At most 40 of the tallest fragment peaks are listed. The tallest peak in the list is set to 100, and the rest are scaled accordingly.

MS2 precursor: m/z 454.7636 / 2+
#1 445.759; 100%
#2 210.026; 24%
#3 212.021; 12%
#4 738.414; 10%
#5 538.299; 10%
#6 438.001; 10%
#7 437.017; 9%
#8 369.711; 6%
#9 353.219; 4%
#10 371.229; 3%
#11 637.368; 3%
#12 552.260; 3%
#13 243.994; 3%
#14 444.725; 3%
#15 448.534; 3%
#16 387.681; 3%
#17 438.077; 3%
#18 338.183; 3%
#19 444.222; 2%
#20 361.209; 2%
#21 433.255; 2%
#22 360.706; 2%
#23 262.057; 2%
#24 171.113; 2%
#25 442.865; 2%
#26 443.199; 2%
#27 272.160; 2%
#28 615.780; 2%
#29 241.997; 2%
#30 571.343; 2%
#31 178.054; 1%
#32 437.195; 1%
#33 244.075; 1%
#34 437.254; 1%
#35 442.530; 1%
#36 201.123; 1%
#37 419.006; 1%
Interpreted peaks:
* 637.368 = y_5
* 738.414 = y_6 +T
* 369.711 = y_6^2
* 171.113 = b_2 +GL
* 272.160 = b_3 +T
* 360.706 = y_6-18^2
* 445.759 = parent-18^2
Best hit: GLTQKFSK, likely, 70%
Precursor neutral mass: 907.513 Da

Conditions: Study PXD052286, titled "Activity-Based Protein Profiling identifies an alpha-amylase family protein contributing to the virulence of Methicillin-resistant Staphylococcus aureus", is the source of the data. In terms of species, the sample is from Staphylococcus aureus. Recorded for this sample: strain: USA300 JE2; material: cells; medium: tryptic soy agar with 100 mM MgCl2; time: 24 h growth; extract: streptavidin enrichment of probe-labelled proteins. Peptides were generated by digestion with trypsin. Which instrument and fragmentation? LTQ Orbitrap and CID.